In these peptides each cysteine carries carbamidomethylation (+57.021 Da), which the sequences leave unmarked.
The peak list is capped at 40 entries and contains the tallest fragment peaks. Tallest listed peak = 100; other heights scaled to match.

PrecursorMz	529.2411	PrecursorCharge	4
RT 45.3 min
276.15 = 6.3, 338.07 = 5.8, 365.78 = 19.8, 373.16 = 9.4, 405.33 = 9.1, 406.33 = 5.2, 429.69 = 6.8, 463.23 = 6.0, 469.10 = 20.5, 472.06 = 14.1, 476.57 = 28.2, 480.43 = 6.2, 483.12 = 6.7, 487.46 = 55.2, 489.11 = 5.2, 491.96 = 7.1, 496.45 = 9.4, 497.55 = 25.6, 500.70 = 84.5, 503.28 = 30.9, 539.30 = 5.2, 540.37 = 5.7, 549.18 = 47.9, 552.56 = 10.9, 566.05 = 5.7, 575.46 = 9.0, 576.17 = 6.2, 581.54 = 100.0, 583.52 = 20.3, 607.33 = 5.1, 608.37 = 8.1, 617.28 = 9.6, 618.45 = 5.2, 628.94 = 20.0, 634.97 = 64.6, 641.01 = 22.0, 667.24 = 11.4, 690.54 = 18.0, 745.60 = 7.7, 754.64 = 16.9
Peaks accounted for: [(276.15, "y2+"), (429.69, "y7++"), (503.28, "y8++"), (583.52, "y9++"), (641.01, "y10++"), (690.54, "y11++"), (754.64, "y12++"), (549.18, "y13+++"), (581.54, "y14+++"), (634.97, "y15+++"), (667.24, "y16+++"), (373.16, "b3+"), (607.33, "b5+"), (628.94, "b10++")]
Top hit: DPCPHQVDCFLS[Formyl]RPTEK
Certainty: 50%
Alternatives: DPCPHQVDCFLSRPT[Formyl]EK, probability 40%
The doubt is over which residue is modified.
Precursor neutral mass: 2112.935 Da

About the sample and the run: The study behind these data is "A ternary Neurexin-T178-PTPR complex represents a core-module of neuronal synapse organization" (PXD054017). Species listed for the study: Mus musculus and Rattus norvegicus. Experimental condition: material: brain membrane fraction; treatment: affinity purification with anti-XKR6; method: Orbitrap Elite, CID top10. The digesting enzyme was trypsin. Fragment tolerance: 0.5 m/z.